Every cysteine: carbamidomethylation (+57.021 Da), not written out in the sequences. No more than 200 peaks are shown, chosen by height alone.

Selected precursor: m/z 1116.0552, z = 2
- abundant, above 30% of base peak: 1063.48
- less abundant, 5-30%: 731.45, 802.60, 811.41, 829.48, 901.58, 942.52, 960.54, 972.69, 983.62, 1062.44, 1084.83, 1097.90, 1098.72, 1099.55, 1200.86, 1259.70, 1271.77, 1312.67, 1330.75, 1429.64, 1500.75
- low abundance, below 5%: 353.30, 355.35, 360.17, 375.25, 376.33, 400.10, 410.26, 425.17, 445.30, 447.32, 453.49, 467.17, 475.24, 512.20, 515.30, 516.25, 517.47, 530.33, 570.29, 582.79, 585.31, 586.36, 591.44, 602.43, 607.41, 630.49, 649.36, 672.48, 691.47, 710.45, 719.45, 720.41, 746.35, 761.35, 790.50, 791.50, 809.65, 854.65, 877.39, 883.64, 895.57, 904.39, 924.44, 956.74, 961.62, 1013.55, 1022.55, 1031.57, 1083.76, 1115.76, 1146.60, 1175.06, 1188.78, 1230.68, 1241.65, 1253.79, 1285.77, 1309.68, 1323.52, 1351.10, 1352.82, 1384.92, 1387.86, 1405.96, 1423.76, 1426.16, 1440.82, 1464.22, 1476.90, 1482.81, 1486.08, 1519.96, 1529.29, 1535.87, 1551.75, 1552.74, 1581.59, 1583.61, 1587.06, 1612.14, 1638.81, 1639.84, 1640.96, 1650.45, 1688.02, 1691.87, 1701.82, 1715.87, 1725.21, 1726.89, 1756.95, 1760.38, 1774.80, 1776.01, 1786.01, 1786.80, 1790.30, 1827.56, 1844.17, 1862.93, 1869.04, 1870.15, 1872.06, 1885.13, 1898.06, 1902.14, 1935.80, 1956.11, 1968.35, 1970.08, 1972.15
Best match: [Delta:H(2)C(2)]-SGETEDTTIADIAVATNAGQIK
Conf.: 0.80
Measured neutral mass: 2230.096 Da
What each peak is: 445.30 (y4+); 630.49 (y6+); 731.45 (y7+); 746.35 (b7+); 802.60 (y8+); 829.48 (b8-H2O+); 883.64 (y9-H2O+); 901.58 (y9+); 942.52 (b9-H2O+); 960.54 (b9+); 961.62 (b9+ 13C); 972.69 (y10+); 1013.55 (b10-H2O+); 1031.57 (b10+); 1146.60 (b11+); 1200.86 (y12+); 1241.65 (b12-H2O+); 1259.70 (b12+); 1271.77 (y13+); 1312.67 (b13-H2O+); 1330.75 (b13+); 1384.92 (y14+); 1429.64 (b14+); 1500.75 (b15+); 1786.80 (b18+)

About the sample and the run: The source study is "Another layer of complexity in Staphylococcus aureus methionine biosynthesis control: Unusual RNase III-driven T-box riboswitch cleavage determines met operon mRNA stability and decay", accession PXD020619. Species of origin: Staphylococcus aureus subsp. aureus str. Newman. Sample conditions: strain: Newman; material: cells; medium: chemically defined medium without methionine; treatment: methionine addition after methionine deprivation; dose: 10 mM methionine. Enzymatic digestion was performed using trypsin. Low-resolution MS/MS; allow 0.5 m/z on fragment masses.